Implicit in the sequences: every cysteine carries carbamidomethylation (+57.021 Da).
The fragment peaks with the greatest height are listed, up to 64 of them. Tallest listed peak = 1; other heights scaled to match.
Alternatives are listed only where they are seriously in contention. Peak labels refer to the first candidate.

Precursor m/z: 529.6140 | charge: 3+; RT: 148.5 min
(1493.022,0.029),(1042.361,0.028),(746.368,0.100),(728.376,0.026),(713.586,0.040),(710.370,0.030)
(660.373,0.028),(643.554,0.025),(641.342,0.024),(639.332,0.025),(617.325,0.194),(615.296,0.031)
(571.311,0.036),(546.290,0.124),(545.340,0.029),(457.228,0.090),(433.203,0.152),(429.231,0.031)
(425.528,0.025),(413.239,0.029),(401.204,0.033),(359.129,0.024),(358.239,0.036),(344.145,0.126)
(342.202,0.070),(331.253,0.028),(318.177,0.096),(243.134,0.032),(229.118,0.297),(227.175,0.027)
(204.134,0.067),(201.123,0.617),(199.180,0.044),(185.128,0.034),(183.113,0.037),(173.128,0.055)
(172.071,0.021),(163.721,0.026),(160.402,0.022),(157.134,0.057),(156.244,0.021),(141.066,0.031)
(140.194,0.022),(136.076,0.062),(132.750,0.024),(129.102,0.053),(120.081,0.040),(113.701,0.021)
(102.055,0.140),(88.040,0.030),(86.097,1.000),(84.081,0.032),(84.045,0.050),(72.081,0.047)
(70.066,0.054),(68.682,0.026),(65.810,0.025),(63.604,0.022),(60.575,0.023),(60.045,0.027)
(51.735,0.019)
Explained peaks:
mz,ion
204.134,y_2
318.177,y_3
433.203,y_4
546.290,y_5
617.325,y_6
746.368,y_7
229.118,b_2
344.145,b_3
457.228,b_4
728.376,b_7
129.102,y_1-H2O
710.370,b_7-H2O
88.040,a_1
201.123,a_2
429.231,a_4
157.134,int. LA-CO
172.071,int. NG
185.128,int. LA
199.180,int. IL-CO
227.175,int. IL
243.134,int. LE
342.202,int. LDI
401.204,int. ASLE
413.239,int. DILA
60.045,S immonium
84.045,E-H2O immonium
84.081,K-NH3 immonium
86.097,L/I immonium
102.055,E immonium
Proposed sequence: DLDILASLEALDNGK
Reliability: 0.99
Formula: C68H115N17O26 | Theoretical neutral mass: 1585.8199 Da | Explained intensity: 79% | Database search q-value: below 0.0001 | Taxon: Cryptococcus neoformans | Neutral mass: 1585.820 Da | Order not fixed by the main ion series: D1-L2, L5-S7, G14-K15

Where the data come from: Sample from Cryptococcus neoformans VNI. Recorded for this sample: strain: clinical isolate 2807 (VNI); material: cytoplasmic protein extract of yeast cells; medium: minimal medium. Digested with trypsin. Spectra from Q Exactive HF.